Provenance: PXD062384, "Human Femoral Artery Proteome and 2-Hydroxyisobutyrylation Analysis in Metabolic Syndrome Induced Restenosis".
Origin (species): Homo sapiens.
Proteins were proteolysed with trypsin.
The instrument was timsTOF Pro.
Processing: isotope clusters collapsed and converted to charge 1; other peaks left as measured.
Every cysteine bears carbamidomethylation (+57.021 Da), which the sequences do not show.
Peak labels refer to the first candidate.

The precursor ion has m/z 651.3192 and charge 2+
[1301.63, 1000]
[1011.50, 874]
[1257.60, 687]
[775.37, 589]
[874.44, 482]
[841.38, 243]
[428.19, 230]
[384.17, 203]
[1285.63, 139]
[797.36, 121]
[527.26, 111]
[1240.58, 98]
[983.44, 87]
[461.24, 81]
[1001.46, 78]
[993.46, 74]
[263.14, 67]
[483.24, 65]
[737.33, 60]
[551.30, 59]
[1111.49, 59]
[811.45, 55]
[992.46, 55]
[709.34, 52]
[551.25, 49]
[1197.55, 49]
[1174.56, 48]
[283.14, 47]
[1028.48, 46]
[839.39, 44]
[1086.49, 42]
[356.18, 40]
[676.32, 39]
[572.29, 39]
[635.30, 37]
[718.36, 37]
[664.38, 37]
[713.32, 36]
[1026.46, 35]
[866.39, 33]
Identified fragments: 461.24 is y3, 718.36 is y5, 775.37 is y6, 874.44 is y7, 1011.50 is y8, 1174.56 is y9, 428.19 is b3, 527.26 is b4, 713.32 is b6, 841.38 is b7, 572.29 is y4-NH3, 263.14 is a2, 1301.63 is parent
Ranking:
1) [Delta:H(2)C(2)]-TYHVGEQWQK [80%]
2) something else [20%]